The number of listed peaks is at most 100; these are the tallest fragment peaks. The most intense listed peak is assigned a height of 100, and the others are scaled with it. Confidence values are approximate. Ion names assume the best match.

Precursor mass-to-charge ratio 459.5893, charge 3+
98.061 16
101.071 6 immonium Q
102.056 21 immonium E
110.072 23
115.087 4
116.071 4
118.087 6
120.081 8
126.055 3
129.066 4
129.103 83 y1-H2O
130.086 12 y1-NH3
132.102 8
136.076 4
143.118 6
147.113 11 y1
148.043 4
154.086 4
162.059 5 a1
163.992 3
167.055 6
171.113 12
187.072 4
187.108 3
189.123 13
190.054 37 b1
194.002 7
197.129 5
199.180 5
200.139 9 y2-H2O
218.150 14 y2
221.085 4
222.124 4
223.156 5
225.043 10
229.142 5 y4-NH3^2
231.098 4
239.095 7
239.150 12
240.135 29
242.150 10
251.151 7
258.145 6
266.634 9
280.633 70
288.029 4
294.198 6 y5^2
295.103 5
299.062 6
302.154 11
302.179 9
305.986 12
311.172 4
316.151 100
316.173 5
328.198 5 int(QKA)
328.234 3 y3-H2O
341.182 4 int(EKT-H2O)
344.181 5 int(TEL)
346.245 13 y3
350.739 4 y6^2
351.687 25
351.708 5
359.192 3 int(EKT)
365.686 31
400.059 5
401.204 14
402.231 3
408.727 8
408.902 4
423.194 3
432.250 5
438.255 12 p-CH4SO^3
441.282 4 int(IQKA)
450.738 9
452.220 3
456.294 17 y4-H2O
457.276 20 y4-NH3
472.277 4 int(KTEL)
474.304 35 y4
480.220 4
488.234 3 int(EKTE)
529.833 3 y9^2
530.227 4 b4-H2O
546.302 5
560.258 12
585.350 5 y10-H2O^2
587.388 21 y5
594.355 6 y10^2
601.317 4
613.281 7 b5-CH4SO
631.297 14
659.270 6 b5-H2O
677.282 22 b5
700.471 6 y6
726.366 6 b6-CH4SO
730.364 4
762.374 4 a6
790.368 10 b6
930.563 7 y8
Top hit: [Acetyl]-M[Oxidation]EKTELIQKAK
ID confidence: 99%
Elemental formula: C59H105N15O20S
Calculated mass: 1375.7381 Da
Error: +5.8 ppm
Matched intensity: 41%
Bonds covered: 9 of 10
From protein: 14-3-3 protein theta (YWHAQ, P27348)
Location: 1-11
Species: Homo sapiens
Observed mass: 1375.746 Da
Residues the ladder does not order: T4-E5

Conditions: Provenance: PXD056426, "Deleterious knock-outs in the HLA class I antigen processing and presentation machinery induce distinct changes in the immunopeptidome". In terms of species, the sample is from Homo sapiens. Sample conditions: strain: HAP1; material: cultured cells; extract: HLA class I immunopeptides (W6/32 immunoprecipitation). Note that the peptides were measured with no protease digestion. Mass spectrometer Q Exactive HF, fragmentation HCD.